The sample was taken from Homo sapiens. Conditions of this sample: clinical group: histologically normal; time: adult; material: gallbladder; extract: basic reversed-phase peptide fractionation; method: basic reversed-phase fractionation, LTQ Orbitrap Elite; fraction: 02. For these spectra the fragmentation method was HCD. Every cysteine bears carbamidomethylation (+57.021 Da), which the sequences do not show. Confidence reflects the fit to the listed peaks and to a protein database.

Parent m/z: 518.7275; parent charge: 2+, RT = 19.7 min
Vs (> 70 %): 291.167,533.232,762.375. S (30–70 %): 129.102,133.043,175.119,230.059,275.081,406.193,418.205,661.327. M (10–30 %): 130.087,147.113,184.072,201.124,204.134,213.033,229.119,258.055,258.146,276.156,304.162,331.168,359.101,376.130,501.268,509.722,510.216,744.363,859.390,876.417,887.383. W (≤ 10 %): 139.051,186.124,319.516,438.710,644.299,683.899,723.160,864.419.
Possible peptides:
* CNTKDNER	near certain
Molecular formula: C38H65N15O17S
Calculated monoisotopic mass: 1035.4404 Da
Precursor error: +0.1 ppm
Source protein: Thioredoxin reductase 1, cytoplasmic (TXNRD1, Q16881)
Location: 577-584
Order not shown by the fragments: none
Identified fragments:
175.119	y1
304.162	y2
418.205	y3
533.232	y4
661.327	y5
331.168	y5++
762.375	y6
876.417	y7
438.710	y7++
275.081	b2
376.130	b3
644.299	y5-NH3
744.363	y6-H2O
859.390	y7-NH3
258.055	b2-NH3
359.101	b3-NH3
133.043	a1
509.722	precursor-H2O++
510.216	precursor-NH3++